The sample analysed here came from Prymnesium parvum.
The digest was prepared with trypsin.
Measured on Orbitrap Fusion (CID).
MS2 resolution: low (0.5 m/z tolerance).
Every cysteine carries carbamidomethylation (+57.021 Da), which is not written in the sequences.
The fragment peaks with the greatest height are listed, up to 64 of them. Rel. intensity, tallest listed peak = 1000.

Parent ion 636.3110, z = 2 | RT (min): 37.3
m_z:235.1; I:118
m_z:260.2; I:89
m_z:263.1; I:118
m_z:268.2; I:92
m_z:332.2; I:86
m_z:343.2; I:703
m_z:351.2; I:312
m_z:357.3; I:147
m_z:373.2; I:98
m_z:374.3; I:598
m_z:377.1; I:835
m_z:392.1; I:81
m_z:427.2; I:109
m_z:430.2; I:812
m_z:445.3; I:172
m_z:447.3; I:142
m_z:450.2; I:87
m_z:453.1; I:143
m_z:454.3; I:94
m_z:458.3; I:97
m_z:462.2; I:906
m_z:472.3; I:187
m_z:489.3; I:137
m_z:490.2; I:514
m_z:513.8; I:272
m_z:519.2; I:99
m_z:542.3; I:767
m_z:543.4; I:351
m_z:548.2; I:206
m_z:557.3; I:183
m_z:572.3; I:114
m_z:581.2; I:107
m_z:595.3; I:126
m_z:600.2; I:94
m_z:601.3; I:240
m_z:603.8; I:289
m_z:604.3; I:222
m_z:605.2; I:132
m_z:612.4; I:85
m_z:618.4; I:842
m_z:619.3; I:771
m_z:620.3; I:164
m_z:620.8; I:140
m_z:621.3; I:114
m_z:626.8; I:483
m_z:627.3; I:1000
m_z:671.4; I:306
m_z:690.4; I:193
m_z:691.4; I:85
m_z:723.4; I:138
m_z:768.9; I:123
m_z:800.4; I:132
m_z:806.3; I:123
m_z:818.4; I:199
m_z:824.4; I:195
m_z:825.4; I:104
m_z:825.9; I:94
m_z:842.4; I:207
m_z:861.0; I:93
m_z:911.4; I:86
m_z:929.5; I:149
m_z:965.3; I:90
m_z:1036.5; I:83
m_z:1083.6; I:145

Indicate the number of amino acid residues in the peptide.
Its length is 12 residues.

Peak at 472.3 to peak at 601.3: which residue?
The gap equals 129.0 and corresponds to glutamate (E), which has a residue mass of 129.0.

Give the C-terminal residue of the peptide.
The residue is arginine (R).

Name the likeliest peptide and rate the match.
TSGPEEQLSPAR [0.99]

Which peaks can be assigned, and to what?
  343.2 y3 or b4
  430.2 y4
  472.3 b5
  513.8 y9 2+
  542.3 y10 2+
  543.4 y5
  601.3 b6
  627.3 precursor-H2O 2+
  671.4 y6
  800.4 y7
  824.4 b8-H2O
  842.4 b8
  911.4 b9-H2O or y8-H2O
  929.5 b9 or y8
  1083.6 y10

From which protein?
Rab GDP dissociation inhibitor (AB1Y20_003888, A0AB34J913), residues 88 to 99.

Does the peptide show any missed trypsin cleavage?
No, none.

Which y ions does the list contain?
y4, y5, y6, y7, y9 and y10.

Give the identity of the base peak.
For m/z 627.3, the assignment is precursor-H2O 2+: the whole peptide after loss of water.